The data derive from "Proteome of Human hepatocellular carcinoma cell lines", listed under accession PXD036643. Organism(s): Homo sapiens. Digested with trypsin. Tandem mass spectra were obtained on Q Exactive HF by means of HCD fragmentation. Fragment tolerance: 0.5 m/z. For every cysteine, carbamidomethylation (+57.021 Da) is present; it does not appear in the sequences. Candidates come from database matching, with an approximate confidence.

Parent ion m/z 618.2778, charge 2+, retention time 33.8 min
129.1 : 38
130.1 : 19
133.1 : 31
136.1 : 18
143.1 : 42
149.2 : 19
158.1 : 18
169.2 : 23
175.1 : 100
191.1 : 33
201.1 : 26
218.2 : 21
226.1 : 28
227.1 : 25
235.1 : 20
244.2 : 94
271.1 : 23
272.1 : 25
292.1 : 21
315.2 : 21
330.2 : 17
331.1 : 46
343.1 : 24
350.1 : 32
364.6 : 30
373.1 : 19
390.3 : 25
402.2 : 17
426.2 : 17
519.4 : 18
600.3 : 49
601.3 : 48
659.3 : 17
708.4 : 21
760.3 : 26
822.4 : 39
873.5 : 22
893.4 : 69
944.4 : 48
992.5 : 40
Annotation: [(158.1, "y1-NH3"), (175.1, "y1"), (272.1, "y2-H2O"), (292.1, "b2"), (760.3, "y6"), (873.5, "y7"), (944.4, "y8")]
Best hit: MCALNENIDR, fairly confident
Modifications: only the fixed ones; Calculated mass: 1234.5434 Da; Residues whose order the peaks leave open: M1-C2, N5-D9